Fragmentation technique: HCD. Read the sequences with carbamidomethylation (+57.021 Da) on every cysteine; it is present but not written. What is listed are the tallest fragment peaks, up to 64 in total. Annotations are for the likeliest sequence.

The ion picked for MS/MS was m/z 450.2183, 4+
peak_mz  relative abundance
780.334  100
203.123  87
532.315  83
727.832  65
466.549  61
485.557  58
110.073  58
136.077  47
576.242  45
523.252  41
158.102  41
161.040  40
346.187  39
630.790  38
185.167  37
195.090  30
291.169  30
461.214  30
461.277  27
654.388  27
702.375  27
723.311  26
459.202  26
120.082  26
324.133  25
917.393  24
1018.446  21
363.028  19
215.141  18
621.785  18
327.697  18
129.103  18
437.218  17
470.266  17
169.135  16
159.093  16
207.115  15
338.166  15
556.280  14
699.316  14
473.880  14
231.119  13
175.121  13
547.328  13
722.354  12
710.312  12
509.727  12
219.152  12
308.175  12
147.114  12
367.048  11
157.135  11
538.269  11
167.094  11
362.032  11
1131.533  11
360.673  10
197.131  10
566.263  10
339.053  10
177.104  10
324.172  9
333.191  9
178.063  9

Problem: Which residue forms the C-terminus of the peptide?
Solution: Arginine, i.e. R.

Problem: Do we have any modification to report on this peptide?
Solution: No, there is none to report.

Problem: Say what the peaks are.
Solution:
  780.33 y7
  203.12 a2
  727.83 y13++
  466.55 y12+++
  485.56 y13+++
  110.07 immonium H
  576.24 y5
  523.25 y14+++
  346.19 y3
  630.79 y11++
  195.09 internal-GH
  461.21 y4
  723.31 y6
  459.20 y8++
  120.08 immonium F
  324.13 internal-GHE
  917.39 y8
  1018.45 y9
  215.14 internal-IT
  621.79 y11-H2O++
  437.22 internal-IGHE
  556.28 y15+++
  699.32 y12++
  231.12 b2
  175.12 y1
  509.73 y9++
  308.18 internal-IGH
  167.09 internal-GH-CO
  1131.53 y10
  197.13 internal-IT-H2O
  566.26 y10++

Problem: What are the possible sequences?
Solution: MVIGHEITHGFDDNGR
How sure: near certain, 99%